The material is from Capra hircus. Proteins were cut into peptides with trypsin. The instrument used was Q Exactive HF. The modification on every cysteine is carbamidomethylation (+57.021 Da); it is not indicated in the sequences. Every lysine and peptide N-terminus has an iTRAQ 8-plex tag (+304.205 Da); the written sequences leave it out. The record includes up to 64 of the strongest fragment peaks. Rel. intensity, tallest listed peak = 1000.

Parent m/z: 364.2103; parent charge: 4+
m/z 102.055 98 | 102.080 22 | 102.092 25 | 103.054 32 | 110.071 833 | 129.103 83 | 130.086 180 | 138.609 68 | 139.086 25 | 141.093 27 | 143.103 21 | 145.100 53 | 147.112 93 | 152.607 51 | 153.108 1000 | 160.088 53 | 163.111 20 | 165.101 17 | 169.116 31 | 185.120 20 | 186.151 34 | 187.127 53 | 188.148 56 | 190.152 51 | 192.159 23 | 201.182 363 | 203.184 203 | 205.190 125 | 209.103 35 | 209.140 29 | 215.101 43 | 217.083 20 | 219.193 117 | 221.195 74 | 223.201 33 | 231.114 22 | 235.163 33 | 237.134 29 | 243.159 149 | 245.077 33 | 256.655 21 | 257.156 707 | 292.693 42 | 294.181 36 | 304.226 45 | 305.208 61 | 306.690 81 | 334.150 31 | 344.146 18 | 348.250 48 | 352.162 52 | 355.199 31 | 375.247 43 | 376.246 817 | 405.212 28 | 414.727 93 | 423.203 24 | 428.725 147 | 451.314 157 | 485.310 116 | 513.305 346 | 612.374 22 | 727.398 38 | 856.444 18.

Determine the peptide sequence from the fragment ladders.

With m/z 364.2103 and charge 4+, the precursor has a neutral mass of 1452.812 Da.

Start at 1.007 (a proton) and follow the b series from the N-terminus:
b1 376.246: +375.239 = A with the terminal +304.21
b2 513.305: +137.059 = H
b3 612.374: +99.069 = V
b4 727.398: +115.024 = D
b5 856.444: +129.046 = E
Beyond the last b ion, up to the whole peptide (MH+, less water): 579.36 = a gap (could be F + K(+304.21), in either order)

These singly charged ions give only part of the sequence: AHVDE<gap 579.36>.

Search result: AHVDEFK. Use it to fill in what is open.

579.36 = FK[iTRAQ8plex] (calculated 579.369)
The peptide's calculated mass is 1452.819 Da.

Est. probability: 99%
Peak identities:
y1	451.314
b1	376.246
b2	513.305
b2++	257.156
b3	612.374
b3++	306.690
b4	727.398
b5	856.444
b5++	428.725
b4-H2O++	355.199
a1	348.250
a2	485.310
internal-HV-CO	209.140
internal-VD	215.101
internal-HV	237.134
internal-DE	245.077
internal-HVD	352.162
immonium E	102.055
immonium H	110.071
intact tag	305.208